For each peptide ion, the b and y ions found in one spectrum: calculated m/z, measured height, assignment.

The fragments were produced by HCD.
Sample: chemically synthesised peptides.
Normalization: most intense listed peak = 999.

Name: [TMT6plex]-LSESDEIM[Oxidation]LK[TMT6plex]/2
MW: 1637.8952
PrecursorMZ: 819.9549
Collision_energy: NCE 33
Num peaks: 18
343.2543 859 b1
376.2757 939 y1
430.2863 320 b2
489.3598 440 y2
559.3289 460 b3
636.3952 180 y3
646.3609 170 b4
749.4792 130 y4
761.3879 999 b5
878.5219 210 y5
890.4305 470 b6
993.5488 40 y6
1003.5145 320 b7
1080.5808 90 y7
1150.5499 80 b8
1209.6234 20 y8
1263.6340 60 b9
1296.6554 90 y9

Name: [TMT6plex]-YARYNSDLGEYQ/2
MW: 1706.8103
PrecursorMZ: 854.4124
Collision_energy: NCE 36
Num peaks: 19
147.0764 50 y1
310.1397 60 y2
393.2336 70 b1
464.2707 40 b2
492.7587 30 b6^2+
550.2722 999 b7^2+
606.8141 80 b8^2+
620.3718 30 b3
635.3249 240 b9^2+
699.8462 779 b10^2+
781.3779 150 b11^2+
897.4780 20 b5
984.5101 10 b6
1099.5370 190 b7
1212.6211 30 b8
1244.5542 20 y10
1269.6425 50 b9
1315.5913 20 y11
1398.6851 110 b10

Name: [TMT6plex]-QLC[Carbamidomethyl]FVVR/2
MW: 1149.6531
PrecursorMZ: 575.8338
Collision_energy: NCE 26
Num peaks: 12
175.1190 999 y1
274.1874 40 y2
358.2288 310 b1
373.2558 40 y3
471.3128 150 b2
520.3242 70 y4
631.3435 180 b3
680.3549 140 y5
778.4119 400 b4
793.4389 320 y6
877.4803 609 b5
976.5488 709 b6

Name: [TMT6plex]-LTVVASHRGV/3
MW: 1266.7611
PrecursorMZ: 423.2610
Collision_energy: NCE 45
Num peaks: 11
234.6375 70 y4^2+
278.1535 30 y5^2+
331.2088 100 y3
343.2543 579 b1
444.3019 999 b2
468.2677 100 y4
543.3704 300 b3
555.2997 170 y5
626.3369 210 y6
642.4388 40 b4
725.4053 40 y7

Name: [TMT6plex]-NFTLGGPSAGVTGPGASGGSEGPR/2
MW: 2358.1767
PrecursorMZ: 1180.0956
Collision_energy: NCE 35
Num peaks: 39
175.1190 90 y1
272.1717 70 y2
329.1932 669 y3
344.2131 679 b1
458.2358 60 y4
491.2816 589 b2
545.2678 40 y5
592.3292 999 b3
602.2892 70 y6
659.3107 120 y7
705.4133 569 b4
746.3428 150 y8
762.4348 519 b5
799.3819 10 y19^2+
817.3799 70 y9
819.4562 500 b6
874.4013 60 y10
916.5090 20 b7
971.4541 290 y11
1003.5410 190 b8
1028.4756 420 y12
1074.5781 190 b9
1129.5232 440 y13
1131.5996 250 b10
1228.5917 100 y14
1230.6680 210 b11
1285.6132 390 y15
1331.7157 130 b12
1356.6503 160 y16
1388.7372 90 b13
1443.6823 80 y17
1540.7350 350 y18
1542.8114 30 b15
1597.7565 290 y19
1613.8485 30 b16
1654.7780 649 y20
1700.8805 20 b17
1767.8621 230 y21
1868.9097 170 y22

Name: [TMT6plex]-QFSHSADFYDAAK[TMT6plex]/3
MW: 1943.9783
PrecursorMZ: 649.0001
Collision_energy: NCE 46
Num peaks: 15
120.0811 999 imm. F
358.2288 719 b1
365.1977 370 b4^2+
376.2757 609 y1
408.7137 390 b5^2+
444.2323 60 b6^2+
447.3128 310 y2
501.7458 300 b7^2+
505.2972 569 b2
518.3500 360 y3
592.3292 939 b3
633.3769 190 y4
729.3881 50 b4
816.4202 20 b5
1002.4843 20 b7

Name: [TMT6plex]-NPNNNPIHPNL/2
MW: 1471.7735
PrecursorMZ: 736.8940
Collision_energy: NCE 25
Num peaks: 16
246.1448 50 y2
343.1976 839 y3
344.2131 180 b1
480.2565 220 y4
565.2911 30 y10^2+
565.7988 999 b8^2+
614.3253 50 b9^2+
669.3517 30 b4
671.3467 150 b10^2+
690.3933 80 y6
783.3947 200 b5
804.4363 20 y7
880.4474 20 b6
993.5315 539 b7
1129.5748 100 y10
1130.5905 609 b8

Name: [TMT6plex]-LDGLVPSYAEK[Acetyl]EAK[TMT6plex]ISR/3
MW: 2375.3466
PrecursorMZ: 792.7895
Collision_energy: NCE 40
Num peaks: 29
175.1190 180 y1
262.1510 70 y2
343.2543 170 b1
375.2350 60 y3
402.2687 110 y5^2+
458.2812 480 b2
515.3027 500 b3
551.8427 110 y7^2+
616.3640 30 y8^2+
628.3867 999 b4
651.8826 40 y9^2+
727.4551 699 b5
732.4929 20 y4
733.4142 20 y10^2+
776.9302 20 y11^2+
803.5300 140 y5
825.4567 210 y12^2+
874.9908 20 y13^2+
911.5400 70 b7
932.5726 80 y6
960.0436 20 y15^2+
1074.6033 30 b8
1102.6782 80 y7
1145.6404 30 b9
1231.7208 60 y8
1302.7579 70 y9
1465.8212 10 y10
1552.8533 30 y11
1649.9060 140 y12

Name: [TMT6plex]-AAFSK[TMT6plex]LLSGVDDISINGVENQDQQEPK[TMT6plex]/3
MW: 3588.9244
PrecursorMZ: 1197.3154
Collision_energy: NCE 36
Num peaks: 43
301.2073 70 b1
372.2444 60 b2
376.2757 110 y1
473.3285 999 y2
482.3050 50 b5^2+
519.3129 50 b3
538.8470 90 b6^2+
595.3891 120 b7^2+
602.3711 160 y3
606.3448 20 b4
638.9051 90 b8^2+
667.4158 100 b9^2+
716.9500 100 b10^2+
730.4297 100 y4
774.4635 250 b11^2+
831.9770 779 b12^2+
858.4882 160 y5
888.5190 210 b13^2+
932.0350 300 b14^2+
963.6028 70 b5
973.5152 130 y6
988.5771 40 b15^2+
1045.5985 110 b16^2+
1074.1093 120 b17^2+
1076.6869 80 b6
1101.5737 70 y7
1123.6434 30 b18^2+
1188.1648 30 b19^2+
1189.7709 80 b7
1215.6167 90 y8
1245.1863 10 b20^2+
1276.8030 40 b8
1333.8243 30 b9
1344.6593 100 y9
1366.7290 20 b22^2+
1432.8928 30 b10
1443.7277 10 y10
1500.7491 40 y11
1547.9198 30 b11
1614.7921 30 y12
1662.9467 50 b12
1776.0308 20 b13
1863.0627 10 b14

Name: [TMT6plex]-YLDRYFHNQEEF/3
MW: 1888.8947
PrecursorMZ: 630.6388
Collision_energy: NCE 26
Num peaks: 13
166.0863 666 y1
295.1288 125 y2
389.2265 83 b4^2+
424.1714 42 y3
470.7581 42 b5^2+
544.2924 208 b6^2+
612.8218 999 b7^2+
621.3445 208 b3
635.2860 83 y9^2+
669.8433 500 b8^2+
733.8726 458 b9^2+
798.3939 666 b10^2+
862.9152 541 b11^2+

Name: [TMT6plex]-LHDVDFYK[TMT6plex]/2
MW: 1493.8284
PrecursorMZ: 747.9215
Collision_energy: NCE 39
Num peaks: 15
343.2543 869 b1
376.2757 589 y1
405.2214 30 b5^2+
480.3132 270 b2
539.3391 340 y2
595.3401 999 b3
686.4075 500 y3
694.4086 100 b4
801.4344 260 y4
809.4355 539 b5
900.5028 220 y5
956.5039 60 b6
1015.5298 150 y6
1119.5673 30 b7
1152.5887 80 y7